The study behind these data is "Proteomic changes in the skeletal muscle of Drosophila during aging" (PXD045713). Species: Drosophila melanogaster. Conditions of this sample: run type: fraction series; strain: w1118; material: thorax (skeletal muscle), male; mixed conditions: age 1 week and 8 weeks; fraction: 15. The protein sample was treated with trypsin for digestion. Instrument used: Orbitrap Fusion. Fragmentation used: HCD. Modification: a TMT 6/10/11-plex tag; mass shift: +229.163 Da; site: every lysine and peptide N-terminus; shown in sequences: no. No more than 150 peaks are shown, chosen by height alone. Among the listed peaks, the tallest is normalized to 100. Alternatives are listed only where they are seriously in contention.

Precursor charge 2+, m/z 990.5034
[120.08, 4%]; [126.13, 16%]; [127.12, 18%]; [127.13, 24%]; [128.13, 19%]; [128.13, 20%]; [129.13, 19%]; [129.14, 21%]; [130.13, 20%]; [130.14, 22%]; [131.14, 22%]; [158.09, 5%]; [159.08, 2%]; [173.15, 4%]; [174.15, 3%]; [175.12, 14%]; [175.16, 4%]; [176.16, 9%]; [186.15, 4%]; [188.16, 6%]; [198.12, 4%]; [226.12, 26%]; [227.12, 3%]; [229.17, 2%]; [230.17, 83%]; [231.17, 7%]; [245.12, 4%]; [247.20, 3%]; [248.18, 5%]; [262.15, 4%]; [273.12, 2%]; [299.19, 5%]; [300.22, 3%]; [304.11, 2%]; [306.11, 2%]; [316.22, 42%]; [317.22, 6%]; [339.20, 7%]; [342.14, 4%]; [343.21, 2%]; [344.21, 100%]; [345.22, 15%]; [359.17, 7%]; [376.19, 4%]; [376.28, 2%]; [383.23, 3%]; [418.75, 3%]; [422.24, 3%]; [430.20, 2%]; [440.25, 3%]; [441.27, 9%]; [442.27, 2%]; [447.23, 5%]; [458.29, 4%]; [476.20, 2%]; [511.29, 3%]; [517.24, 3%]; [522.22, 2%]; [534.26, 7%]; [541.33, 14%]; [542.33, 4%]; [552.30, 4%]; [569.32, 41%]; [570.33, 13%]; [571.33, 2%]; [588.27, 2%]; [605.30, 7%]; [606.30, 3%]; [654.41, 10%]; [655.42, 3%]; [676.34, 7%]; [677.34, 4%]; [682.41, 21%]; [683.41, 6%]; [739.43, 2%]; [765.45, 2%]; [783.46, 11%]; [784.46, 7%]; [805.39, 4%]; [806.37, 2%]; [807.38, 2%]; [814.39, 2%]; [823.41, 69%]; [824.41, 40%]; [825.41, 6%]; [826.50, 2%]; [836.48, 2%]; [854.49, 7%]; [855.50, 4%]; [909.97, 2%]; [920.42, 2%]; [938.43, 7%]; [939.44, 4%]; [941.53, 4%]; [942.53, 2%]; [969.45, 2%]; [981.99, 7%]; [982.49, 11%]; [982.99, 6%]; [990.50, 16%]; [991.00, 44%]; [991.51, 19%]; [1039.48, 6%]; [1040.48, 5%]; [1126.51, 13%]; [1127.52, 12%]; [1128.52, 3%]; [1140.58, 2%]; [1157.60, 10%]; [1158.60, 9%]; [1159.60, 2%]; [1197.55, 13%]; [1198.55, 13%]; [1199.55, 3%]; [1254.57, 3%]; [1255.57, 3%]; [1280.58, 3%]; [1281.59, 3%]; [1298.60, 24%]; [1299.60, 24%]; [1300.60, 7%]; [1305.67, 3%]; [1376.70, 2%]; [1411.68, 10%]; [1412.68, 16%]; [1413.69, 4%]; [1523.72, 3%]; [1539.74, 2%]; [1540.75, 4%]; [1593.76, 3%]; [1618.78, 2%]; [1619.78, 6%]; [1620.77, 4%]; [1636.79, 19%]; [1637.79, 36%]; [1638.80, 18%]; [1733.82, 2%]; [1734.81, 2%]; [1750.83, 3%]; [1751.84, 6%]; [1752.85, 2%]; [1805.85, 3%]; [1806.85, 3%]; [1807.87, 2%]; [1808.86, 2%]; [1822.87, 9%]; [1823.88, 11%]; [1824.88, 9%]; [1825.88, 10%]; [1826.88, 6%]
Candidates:
1. NPQITASTDFAASANSR (firm, 99%)
Modifications: only the fixed ones; Molecular formula: C80[13C]4H135N24[15N]O30; Precursor mass error: +0.6 ppm; Source protein: L-lactate dehydrogenase (Ldh, Q95028); Protein's organism: Drosophila melanogaster; Order not fixed by the main ion series: none
What each peak is: 120.08 imm. F, 126.13 reporter ion, 127.12 reporter ion, 127.13 reporter ion, 128.13 reporter ion, 128.13 reporter ion, 129.13 reporter ion, 129.14 reporter ion, 130.13 reporter ion, 130.14 reporter ion, 131.14 reporter ion, 158.09 y1-NH3, 159.08 internal AS, 175.12 y1, 198.12 internal PQ-CO, 226.12 internal PQ, 227.12 internal PQ+i, 230.17 intact tag, 231.17 intact tag+i, 245.12 y2-NH3, 262.15 y2, 273.12 internal SAN, 304.11 internal STD, 316.22 a1, 317.22 a1+i, 339.20 internal PQI, 344.21 b1, 345.22 b1+i, 359.17 y3-NH3, 376.19 y3, 430.20 y4-NH3, 440.25 internal PQIT, 441.27 b2, 442.27 b2+i, 447.23 y4, 511.29 internal PQITA, 517.24 y5-NH3, 534.26 y5, 541.33 a3, 542.33 a3+i, 552.30 b3-NH3, 569.32 b3, 570.33 b3+i, 571.33 b3+2i, 588.27 y6-NH3, 605.30 y6, 606.30 y6+i, 654.41 a4, 655.42 a4+i, 676.34 y7, 677.34 y7+i, 682.41 b4, 683.41 b4+i, 765.45 b5-H2O, 783.46 b5, 784.46 b5+i, 805.39 y8-H2O, 806.37 y8-NH3, 807.38 y8-NH3+i, 823.41 y8, 824.41 y8+i, 825.41 y8+2i, 826.50 a6, 836.48 b6-H2O, 854.49 b6, 855.50 b6+i, 920.42 y9-H2O, 938.43 y9, 939.44 y9+i, 941.53 b7, 942.53 b7+i, 981.99 prec-NH3^2, 982.49 prec-NH3^2+i, 982.99 prec-NH3^2+2i, 990.50 prec^2, 1039.48 y10, 1040.48 y10+i, 1126.51 y11, 1127.52 y11+i, 1128.52 y11+2i, 1140.58 b9-NH3, 1157.60 b9, 1158.60 b9+i, 1159.60 b9+2i, 1197.55 y12, 1198.55 y12+i, 1199.55 y12+2i, 1280.58 y13-H2O, 1281.59 y13-H2O+i, 1298.60 y13, 1299.60 y13+i, 1300.60 y13+2i, 1411.68 y14, 1412.68 y14+i, 1413.69 y14+2i, 1539.74 y15, 1618.78 y16-H2O, 1636.79 y16, 1637.79 y16+i, 1638.80 y16+2i